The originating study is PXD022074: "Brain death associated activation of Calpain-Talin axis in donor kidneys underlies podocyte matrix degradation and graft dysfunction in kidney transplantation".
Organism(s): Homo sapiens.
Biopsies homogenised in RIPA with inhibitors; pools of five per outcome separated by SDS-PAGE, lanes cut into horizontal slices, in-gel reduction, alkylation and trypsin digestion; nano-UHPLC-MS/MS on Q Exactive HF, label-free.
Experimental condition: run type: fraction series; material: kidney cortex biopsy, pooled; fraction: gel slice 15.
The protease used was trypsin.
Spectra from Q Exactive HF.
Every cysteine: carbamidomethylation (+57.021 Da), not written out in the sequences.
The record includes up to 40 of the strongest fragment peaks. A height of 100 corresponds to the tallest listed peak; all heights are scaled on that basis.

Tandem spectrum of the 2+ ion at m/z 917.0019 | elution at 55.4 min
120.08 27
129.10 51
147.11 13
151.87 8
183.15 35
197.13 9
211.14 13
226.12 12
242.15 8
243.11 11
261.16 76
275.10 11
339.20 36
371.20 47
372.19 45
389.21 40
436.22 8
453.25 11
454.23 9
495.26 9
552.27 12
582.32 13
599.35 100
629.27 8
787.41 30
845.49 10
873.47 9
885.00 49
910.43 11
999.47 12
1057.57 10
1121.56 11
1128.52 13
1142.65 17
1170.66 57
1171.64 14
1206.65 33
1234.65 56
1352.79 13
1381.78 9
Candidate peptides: {"LFLDRDLM(+15.99)TLPIQNK": "probable"}
Mods: oxidation on M8; Formula: C82H137N21O24S; Source protein: Ferrochelatase, mitochondrial (FECH, P22830); Species: Homo sapiens; Observed mass: 1831.989 Da; Order taken from the database: L1-F2, L3-L7, M8-T9, P11-I12, Q13-N14
Ion assignments:
y5+: 599.35
b2+: 261.16
b10+: 1234.65
y1-H2O+: 129.10
precursor-CH4SO++: 885.00
y3-H2O+: 371.20
y3-NH3+: 372.19
y3+: 389.21
int. PIQ: 339.20
int. LP-CO: 183.15
a10+: 1206.65
F immonium: 120.08
y1+: 147.11
y5-NH3+: 582.32
int. LP: 211.14
b9-H2O++: 552.27
b9+: 1121.56
int. QN: 243.11
b9-CH4SO+: 1057.57
b7+: 873.47
int. IQ: 242.15